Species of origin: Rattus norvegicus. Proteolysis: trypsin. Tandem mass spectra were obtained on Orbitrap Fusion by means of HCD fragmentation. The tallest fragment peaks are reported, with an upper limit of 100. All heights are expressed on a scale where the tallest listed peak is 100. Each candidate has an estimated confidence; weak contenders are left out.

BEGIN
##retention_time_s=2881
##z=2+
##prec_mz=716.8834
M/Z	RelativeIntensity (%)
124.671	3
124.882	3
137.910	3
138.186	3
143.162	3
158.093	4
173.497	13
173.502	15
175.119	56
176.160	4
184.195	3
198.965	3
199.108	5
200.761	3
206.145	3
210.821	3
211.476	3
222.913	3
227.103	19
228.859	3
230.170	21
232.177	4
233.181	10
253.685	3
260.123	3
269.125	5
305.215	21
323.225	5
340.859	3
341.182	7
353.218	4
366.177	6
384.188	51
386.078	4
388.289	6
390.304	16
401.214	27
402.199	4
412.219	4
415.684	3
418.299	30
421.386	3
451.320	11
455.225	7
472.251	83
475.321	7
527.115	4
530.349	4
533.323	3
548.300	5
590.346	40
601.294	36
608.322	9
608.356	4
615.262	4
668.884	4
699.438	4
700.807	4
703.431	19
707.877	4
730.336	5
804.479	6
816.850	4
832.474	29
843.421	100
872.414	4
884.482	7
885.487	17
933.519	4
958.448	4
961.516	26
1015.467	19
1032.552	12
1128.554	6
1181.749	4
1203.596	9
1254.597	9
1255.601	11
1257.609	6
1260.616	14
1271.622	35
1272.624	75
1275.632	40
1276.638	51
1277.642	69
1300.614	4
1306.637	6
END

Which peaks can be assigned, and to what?
175.119 y1, 401.214 y3, 472.251 y4, 601.294 y5, 730.336 y6, 843.421 y7, 958.448 y8, 1015.467 y9, 418.299 b1, 475.321 b2, 590.346 b3, 703.431 b4, 832.474 b5, 961.516 b6, 1032.552 b7, 158.093 y1-NH3, 384.188 y3-NH3, 455.225 y4-NH3, 390.304 a1, 804.479 a5, 933.519 a6, 707.877 p-H2O++, 199.108 int PE-CO, 227.103 int PE, 305.215 whole tag

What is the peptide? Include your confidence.
(+304.21)-LGDLEEAPER (confident, 99%)